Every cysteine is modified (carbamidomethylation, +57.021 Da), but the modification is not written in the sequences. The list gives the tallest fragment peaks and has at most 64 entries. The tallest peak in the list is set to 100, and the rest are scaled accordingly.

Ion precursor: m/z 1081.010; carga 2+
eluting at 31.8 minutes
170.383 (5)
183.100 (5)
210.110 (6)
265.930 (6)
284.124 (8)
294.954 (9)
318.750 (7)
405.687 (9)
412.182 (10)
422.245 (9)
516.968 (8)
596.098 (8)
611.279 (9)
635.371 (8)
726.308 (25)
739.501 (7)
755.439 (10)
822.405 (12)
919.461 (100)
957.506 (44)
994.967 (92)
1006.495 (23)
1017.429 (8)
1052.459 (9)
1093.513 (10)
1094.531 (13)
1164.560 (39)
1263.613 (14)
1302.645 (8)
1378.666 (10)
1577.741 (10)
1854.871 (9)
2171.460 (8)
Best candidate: TAPGEQAQDVASSPPESSFQK
Certainty: very high
Elemental formula: C91H141N25O36
Calculated monoisotopic mass: 2159.9971 Da
Matched intensity: 62%
Cleavages seen: 10 of 20
From protein: Endoplasmic reticulum resident protein 44 (ERP44, Q9BS26)
Position in protein: 369-389
Order not fixed by the main ion series: T1-A2, P3-Q6, A7-Q8, P15-S18, F19-K21
Labelled peaks:
ion	m/z
int. PGE	284.124
int. PGEQ	412.182
y3	422.245
int. PGEQAQ	611.279
y7	822.405
y8	919.461
y19^2+	994.967
y9	1006.495
y10	1093.513
y11	1164.560
y12	1263.613
y13	1378.666
y15	1577.741

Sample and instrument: The sample originates from Homo sapiens. Fragmentation | HCD.